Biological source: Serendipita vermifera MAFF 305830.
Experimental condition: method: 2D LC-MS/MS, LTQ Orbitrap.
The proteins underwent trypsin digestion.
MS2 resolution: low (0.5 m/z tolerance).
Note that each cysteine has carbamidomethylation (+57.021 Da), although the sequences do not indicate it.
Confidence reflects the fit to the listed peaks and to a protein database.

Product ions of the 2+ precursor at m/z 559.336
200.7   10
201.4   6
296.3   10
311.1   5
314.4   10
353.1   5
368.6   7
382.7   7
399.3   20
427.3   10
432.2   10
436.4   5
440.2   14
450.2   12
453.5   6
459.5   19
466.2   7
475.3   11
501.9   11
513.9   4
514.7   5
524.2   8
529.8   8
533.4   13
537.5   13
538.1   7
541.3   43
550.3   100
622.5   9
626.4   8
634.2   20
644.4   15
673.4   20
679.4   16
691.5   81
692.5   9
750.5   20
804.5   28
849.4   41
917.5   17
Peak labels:
- b3-H2O, 296.3
- b3, 314.4
- a4, 399.3
- b4, 427.3
- y4, 432.2
- y9²⁺, 459.5
- b5-H2O, 466.2
- y5, 533.4
- prec-H2O²⁺, 550.3
- y6, 634.2
- y7-H2O, 673.4
- y7, 691.5
- y7 isotope, 692.5
- y8, 804.5
- y9, 917.5
Peptide candidates:
1. ISILGTTSVAR, probability 0.99
Calculated monoisotopic mass: 1116.6503 Da
Matched intensity: 56%
Source protein: Glyoxal oxidase (M408DRAFT_283529, A0A0C2W837)
Organism: Serendipita vermifera
Observed mass: 1116.657 Da
Order not shown by the fragments: I1-S2, S8-R11